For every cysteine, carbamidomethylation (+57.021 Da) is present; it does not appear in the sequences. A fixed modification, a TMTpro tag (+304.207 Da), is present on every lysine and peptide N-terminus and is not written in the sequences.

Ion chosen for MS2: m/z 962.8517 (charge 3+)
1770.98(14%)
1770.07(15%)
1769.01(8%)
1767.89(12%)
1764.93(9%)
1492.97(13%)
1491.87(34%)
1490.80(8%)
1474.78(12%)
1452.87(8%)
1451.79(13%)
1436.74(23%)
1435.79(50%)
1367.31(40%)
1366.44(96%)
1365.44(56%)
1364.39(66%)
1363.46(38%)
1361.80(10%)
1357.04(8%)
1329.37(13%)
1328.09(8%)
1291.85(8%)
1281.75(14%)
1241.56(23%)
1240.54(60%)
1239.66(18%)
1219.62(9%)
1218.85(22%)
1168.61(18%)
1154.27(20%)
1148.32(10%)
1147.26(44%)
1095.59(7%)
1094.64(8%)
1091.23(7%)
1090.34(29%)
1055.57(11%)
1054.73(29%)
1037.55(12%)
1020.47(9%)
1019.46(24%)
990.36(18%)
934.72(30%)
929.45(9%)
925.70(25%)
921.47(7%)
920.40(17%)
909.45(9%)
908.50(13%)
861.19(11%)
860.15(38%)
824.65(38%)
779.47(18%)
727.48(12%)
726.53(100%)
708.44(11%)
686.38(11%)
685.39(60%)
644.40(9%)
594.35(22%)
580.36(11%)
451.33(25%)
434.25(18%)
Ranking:
- SSDYYVKPVAMEEAQEK (confidence 99%)
Intensity explained: 50%
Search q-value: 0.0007
Protein: S-arrestin (SAG, P10523)
Residues: 255-271
Species: Homo sapiens
Precursor neutral mass: 2885.533 Da
Stretches of unproven order: S1-D3, P8-V9
Labelled peaks: y1 at 451.33 | y2 at 580.36 | y3 at 708.44 | y4 at 779.47 | y5 at 908.50 | y6 at 1037.55 | y7 at 1168.61 | y8 at 1239.66 | y10 at 1435.79 | y11^2+ at 934.72 | y14^2+ at 1147.26 | b3 at 594.35 | b5 at 920.40 | b6 at 1019.46 | b7 at 1451.79 | b7^2+ at 726.53 | b9^2+ at 824.65 | b10^2+ at 860.15 | b12^2+ at 990.36 | b13^2+ at 1054.73 | b14^2+ at 1090.34 | b15^2+ at 1154.27 | b16^2+ at 1218.85 | y1-NH3 at 434.25 | b11^2+ or y11-H2O^2+ at 925.70 | y5 iso1 at 909.45 | b5 iso1 at 921.47 | b6 iso1 at 1020.47 | y10 iso1 at 1436.74 | b7 iso1 at 1452.87

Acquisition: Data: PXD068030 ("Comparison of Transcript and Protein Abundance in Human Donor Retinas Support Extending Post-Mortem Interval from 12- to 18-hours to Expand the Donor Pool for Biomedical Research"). In terms of species, the sample is from Homo sapiens. Conditions of this sample: material: retina (macular punch inferior to fovea); mixed in multiplex: post-mortem interval 12 h and 18 h, 7 donors; fraction: high pH fraction 26% acetonitrile. Digested with trypsin. The peptide ions were fragmented by CID; the mass spectrometer was Orbitrap Eclipse. Fragment m/z values are accurate only to about 0.5.